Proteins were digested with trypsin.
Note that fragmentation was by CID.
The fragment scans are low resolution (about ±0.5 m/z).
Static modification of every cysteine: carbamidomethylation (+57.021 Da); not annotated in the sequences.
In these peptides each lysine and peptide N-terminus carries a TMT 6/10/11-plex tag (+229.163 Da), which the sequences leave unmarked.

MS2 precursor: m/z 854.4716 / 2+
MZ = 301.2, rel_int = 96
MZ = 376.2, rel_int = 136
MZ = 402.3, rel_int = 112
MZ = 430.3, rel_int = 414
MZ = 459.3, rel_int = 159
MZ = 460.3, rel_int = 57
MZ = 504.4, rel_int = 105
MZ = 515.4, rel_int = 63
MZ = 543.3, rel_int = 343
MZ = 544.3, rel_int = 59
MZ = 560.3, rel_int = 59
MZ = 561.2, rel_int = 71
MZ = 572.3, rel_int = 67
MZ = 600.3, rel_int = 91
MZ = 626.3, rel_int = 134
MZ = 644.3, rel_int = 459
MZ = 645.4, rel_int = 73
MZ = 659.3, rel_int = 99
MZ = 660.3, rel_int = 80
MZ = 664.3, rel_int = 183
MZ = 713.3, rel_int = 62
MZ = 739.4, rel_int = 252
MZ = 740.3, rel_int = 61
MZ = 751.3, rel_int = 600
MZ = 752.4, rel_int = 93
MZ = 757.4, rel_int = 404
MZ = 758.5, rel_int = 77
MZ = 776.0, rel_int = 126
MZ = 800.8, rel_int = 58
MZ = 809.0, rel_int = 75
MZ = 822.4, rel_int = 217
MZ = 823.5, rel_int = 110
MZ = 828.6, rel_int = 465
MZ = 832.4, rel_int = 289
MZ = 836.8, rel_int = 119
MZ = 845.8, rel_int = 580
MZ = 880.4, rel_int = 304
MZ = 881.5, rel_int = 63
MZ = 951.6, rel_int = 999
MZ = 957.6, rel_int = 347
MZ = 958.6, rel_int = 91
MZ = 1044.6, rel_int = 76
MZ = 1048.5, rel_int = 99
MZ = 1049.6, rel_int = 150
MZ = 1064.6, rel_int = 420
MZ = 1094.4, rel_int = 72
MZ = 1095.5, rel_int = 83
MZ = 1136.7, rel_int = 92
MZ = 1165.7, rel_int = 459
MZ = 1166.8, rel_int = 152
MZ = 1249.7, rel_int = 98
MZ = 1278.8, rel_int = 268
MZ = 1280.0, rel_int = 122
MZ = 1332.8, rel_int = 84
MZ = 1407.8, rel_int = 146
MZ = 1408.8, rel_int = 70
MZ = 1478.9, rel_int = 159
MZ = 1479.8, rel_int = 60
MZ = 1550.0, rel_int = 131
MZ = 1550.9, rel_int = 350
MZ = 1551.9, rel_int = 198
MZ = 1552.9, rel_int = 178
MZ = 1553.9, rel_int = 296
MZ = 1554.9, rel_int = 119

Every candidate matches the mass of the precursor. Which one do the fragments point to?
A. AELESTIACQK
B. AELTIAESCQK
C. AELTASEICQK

Result: B, AELTIAESCQK. b and y ions matched to peaks: 11 for A, 19 for B and 13 for C.

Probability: 99%
Peak annotations:
- b(1), 301.2
- y(1), 376.2
- a(2), 402.3
- b(2), 430.3
- y(2), 504.4
- a(3), 515.4
- b(3), 543.3
- b(3) iso1, 544.3
- b(4)-H2O, 626.3
- b(4), 644.3
- b(4) iso1, 645.4
- y(3), 664.3
- b(5)-H2O, 739.4
- b(5)-H2O iso1, 740.3
- y(4), 751.3
- y(4) iso1, 752.4
- b(5), 757.4
- b(5) iso1, 758.5
- b(6), 828.6
- p-H2O(2+), 845.8
- y(5), 880.4
- y(5) iso1, 881.5
- y(6), 951.6
- b(7), 957.6
- b(7) iso1, 958.6
- b(8), 1044.6
- y(7), 1064.6
- y(8), 1165.7
- y(8) iso1, 1166.8
- y(9), 1278.8
- b(10), 1332.8
- y(10), 1407.8
- y(10) iso1, 1408.8